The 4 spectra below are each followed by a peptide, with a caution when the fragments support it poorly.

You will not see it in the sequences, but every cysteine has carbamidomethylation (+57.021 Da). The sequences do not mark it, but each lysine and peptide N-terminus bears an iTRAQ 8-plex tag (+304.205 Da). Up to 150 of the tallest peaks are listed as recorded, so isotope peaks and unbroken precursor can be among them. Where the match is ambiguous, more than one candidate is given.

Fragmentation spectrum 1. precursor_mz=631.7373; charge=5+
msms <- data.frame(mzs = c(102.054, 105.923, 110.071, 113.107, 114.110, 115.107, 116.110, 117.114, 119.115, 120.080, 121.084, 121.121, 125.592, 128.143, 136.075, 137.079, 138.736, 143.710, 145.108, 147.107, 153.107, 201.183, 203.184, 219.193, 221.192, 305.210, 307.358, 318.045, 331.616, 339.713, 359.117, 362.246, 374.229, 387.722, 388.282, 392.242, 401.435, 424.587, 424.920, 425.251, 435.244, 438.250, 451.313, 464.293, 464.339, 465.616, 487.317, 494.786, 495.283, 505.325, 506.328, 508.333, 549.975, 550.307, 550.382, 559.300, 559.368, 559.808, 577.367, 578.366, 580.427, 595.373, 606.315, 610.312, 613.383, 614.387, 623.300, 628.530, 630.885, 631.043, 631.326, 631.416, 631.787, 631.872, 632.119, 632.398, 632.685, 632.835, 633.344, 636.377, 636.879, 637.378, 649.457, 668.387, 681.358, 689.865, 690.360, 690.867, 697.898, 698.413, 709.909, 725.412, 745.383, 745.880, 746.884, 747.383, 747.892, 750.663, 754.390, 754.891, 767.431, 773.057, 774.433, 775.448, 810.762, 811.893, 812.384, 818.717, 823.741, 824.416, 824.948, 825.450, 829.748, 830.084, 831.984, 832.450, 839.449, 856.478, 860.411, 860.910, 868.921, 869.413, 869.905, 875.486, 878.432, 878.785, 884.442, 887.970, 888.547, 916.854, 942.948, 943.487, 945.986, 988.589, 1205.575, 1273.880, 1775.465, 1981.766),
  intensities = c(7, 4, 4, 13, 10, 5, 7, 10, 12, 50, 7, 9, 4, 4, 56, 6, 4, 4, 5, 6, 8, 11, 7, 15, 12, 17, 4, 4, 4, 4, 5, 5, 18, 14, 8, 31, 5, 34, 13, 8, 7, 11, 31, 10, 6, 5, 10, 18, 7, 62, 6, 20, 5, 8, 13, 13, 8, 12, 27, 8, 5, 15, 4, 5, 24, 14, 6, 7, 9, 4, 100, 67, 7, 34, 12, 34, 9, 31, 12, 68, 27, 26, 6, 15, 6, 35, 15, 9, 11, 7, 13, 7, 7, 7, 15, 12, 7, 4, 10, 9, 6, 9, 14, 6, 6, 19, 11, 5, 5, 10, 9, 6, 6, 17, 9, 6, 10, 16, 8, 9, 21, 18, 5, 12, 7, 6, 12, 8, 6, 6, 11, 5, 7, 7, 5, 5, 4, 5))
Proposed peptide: SIYGNKFNDENFELTHEGK, 99%
Modifications: only the fixed ones
Intensity explained: 43%
Backbone bonds with an ion: 17 of 18
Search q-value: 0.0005
Protein's organism: Phaeodactylum tricornutum
Order taken from the database: H16-E17
Assigned peaks:
Imm-E 102.05
Imm-H 110.07
tag reporter 113.11
tag reporter 114.11
tag reporter 115.11
tag reporter 116.11
tag reporter 117.11
tag reporter 119.12
tag reporter 121.12
Imm-Y 136.08
Imm-Y M+1 137.08
intact tag 305.21
int NDE 359.12
y4++ 387.72
b1 392.24
y5++ 438.25
y1 451.31
b2-H2O 487.32
y6++ 494.79
y6++ M+1 495.28
b2 505.33
b2 M+1 506.33
y2 508.33
y7-H2O++ 550.31
y7++ 559.30
b6++ 636.38
b6++ M+1 636.88
b6++ M+2 637.38
b3 668.39
y9-NH3++ 681.36
y9++ 689.87
b7++ 709.91
b4 725.41
y10-H2O++ 745.38
y10-NH3++ 745.88
y10++ 754.39
y10++ M+1 754.89
int YGNK 767.43
y4 774.43
y15+++ 810.76
y11++ 811.89
y16+++ 829.75
y16+++ M+1 830.08
b5 839.45
y12-NH3++ 860.41
y12-NH3++ M+1 860.91
y12++ 868.92
y5 875.49
b11++ 945.99
y6 988.59

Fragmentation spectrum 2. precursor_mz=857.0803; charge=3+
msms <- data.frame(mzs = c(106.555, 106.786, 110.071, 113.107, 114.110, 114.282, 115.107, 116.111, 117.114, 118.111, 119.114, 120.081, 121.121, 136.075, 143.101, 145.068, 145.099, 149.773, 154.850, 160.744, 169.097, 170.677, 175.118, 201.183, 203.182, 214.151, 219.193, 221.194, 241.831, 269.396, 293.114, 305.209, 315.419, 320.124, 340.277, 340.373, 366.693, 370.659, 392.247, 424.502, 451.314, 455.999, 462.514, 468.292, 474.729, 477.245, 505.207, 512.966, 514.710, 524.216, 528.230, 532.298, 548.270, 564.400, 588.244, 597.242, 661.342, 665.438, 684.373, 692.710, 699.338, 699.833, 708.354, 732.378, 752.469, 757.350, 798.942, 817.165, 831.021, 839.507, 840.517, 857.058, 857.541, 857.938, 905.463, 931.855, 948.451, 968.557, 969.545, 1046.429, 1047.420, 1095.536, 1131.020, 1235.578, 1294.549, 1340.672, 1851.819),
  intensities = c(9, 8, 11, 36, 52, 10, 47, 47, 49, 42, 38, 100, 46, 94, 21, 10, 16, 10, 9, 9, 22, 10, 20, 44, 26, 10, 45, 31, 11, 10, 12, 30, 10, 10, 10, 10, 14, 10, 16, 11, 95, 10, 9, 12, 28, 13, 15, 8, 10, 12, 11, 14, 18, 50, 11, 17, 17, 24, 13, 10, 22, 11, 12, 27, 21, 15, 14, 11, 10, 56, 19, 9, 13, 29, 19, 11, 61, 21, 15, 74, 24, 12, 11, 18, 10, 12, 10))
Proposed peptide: SAES(+79.97)ATDFASSYESSTLK, 90%
Modifications: phosphorylation on S4
Intensity explained: 49%
Backbone bonds with an ion: 8 of 17
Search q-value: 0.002
Protein's organism: Phaeodactylum tricornutum
Order taken from the database: A2-D7, F8-Y12
Assigned peaks:
tag reporter 113.11
tag reporter 114.11
tag reporter 115.11
tag reporter 116.11
tag reporter 117.11
tag reporter 118.11
tag reporter 119.11
tag reporter 121.12
Imm-Y 136.08
intact tag 305.21
b1 392.25
y1 451.31
y2 564.40
b4-H3PO4 661.34
y3 665.44
b5-H3PO4 732.38
y4 752.47
y5 839.51
y5 M+1 840.52
b7-H3PO4 948.45
y6 968.56
b7 1046.43
b8-H3PO4 1095.54

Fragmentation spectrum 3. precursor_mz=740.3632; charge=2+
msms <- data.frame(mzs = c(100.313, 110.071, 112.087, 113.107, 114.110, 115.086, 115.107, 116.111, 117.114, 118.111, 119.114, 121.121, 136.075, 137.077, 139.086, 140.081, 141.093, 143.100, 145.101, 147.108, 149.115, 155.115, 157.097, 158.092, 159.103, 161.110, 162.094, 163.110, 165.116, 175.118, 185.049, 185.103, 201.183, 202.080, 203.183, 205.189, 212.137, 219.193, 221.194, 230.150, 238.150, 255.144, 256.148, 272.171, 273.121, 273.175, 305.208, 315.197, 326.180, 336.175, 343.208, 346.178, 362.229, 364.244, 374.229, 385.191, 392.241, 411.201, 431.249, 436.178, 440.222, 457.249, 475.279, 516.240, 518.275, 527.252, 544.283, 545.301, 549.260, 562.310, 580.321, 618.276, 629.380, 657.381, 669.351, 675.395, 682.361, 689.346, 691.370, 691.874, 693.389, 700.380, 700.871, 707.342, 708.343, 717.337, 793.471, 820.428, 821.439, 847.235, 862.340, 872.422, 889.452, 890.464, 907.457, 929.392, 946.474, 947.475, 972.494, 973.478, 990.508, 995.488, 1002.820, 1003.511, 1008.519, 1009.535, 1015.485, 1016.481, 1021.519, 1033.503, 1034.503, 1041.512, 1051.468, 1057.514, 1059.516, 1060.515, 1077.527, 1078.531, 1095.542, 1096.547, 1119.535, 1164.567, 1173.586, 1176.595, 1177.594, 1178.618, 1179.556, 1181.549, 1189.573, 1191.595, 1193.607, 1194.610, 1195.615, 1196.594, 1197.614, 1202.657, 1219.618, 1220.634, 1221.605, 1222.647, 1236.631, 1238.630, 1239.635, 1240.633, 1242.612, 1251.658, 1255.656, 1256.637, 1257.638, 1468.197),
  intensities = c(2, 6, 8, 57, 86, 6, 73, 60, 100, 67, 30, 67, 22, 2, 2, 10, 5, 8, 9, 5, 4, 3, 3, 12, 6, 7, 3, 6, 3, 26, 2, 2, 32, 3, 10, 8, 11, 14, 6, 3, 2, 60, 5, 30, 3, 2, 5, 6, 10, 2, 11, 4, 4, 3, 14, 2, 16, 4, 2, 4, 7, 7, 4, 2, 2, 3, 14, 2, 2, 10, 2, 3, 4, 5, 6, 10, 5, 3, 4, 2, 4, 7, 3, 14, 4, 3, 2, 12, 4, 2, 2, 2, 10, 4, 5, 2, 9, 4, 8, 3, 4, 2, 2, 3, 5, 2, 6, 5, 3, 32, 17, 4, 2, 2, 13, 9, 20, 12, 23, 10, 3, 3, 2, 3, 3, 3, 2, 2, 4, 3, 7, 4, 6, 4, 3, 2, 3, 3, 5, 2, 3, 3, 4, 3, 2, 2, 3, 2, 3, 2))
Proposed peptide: STS(+79.97)LYSNAPR, 50% / ST(+79.97)SLYSNAPR, 40% / S(+79.97)TSLYSNAPR, 10%
Same sequence; the site is what is uncertain.
Protein's organism: Phaeodactylum tricornutum
Assigned peaks for the first candidate:
Imm-R-NH3 112.09
tag reporter 113.11
tag reporter 114.11
tag reporter 115.11
tag reporter 116.11
tag reporter 117.11
tag reporter 118.11
tag reporter 119.11
tag reporter 121.12
Imm-Y 136.08
Imm-Y M+1 137.08
y1-NH3 158.09
y1 175.12
y2-NH3 255.14
y2-NH3 M+1 256.15
y2 272.17
y2 M+1 273.18
y3-NH3 326.18
y3 343.21
a1 364.24
b1 392.24
int YSNA 436.18
y4-NH3 440.22
y4 457.25
b2-H2O 475.28
y5-NH3 527.25
y5 544.28
b3-H3PO4 562.31
b4-H3PO4 675.40
p-H3PO4++ 691.37
p-H3PO4++ M+1 691.87
y6 707.34
y6 M+1 708.34
y7 820.43
y8-H3PO4 889.45
y9-H3PO4 990.51

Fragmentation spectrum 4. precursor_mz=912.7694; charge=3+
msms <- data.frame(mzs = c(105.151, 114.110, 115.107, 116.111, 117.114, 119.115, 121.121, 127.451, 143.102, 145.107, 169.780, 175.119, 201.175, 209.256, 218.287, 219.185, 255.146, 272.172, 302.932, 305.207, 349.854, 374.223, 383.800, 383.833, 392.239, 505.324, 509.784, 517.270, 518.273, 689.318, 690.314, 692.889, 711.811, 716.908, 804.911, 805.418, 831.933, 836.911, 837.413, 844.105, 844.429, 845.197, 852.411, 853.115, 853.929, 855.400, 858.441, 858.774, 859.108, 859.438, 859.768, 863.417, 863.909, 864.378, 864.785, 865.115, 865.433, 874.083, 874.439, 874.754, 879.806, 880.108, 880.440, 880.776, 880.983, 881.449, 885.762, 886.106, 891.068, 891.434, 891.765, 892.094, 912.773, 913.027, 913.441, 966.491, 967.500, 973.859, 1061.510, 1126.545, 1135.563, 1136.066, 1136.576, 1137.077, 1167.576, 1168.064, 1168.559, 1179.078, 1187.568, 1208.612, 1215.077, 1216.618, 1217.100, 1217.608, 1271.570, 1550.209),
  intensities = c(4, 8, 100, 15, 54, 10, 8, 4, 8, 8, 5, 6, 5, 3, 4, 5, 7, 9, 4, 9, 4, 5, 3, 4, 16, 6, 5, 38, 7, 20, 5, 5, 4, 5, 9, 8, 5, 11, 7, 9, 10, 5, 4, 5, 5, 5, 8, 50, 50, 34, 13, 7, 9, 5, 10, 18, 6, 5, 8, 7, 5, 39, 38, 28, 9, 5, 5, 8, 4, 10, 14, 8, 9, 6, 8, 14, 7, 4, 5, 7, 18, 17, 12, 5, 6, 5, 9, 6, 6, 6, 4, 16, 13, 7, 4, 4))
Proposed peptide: SISTSADGT(+79.97)YKM(+15.99)TGDTGSPR, 50% / SISTSADGTYKM(+15.99)T(+79.97)GDTGSPR, 25% / SIS(+79.97)TSADGTYKM(+15.99)TGDTGSPR, 5%
Same sequence; the site is what is uncertain.
Assigned peaks for the first candidate:
tag reporter 114.11
tag reporter 115.11
tag reporter 116.11
tag reporter 117.11
tag reporter 119.12
tag reporter 121.12
y1 175.12
y2-NH3 255.15
y2 272.17
b1 392.24
b2 505.32
y5 517.27
y5 M+1 518.27
y7 689.32
y13-H3PO4++ 836.91
y13-H3PO4++ M+1 837.41
p-H3PO4+++ 880.11
p-H3PO4+++ M+1 880.44
p-H3PO4+++ M+2 880.78
b11-H2O++ 891.43
p+++ 912.77
b7 966.49
b7 M+1 967.50
b15-H3PO4++ 1061.51

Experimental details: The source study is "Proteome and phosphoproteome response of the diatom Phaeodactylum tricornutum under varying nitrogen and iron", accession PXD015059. The sample was taken from Phaeodactylum tricornutum. Proteins were cut into peptides with trypsin. Tandem mass spectra were obtained on LTQ Orbitrap Velos.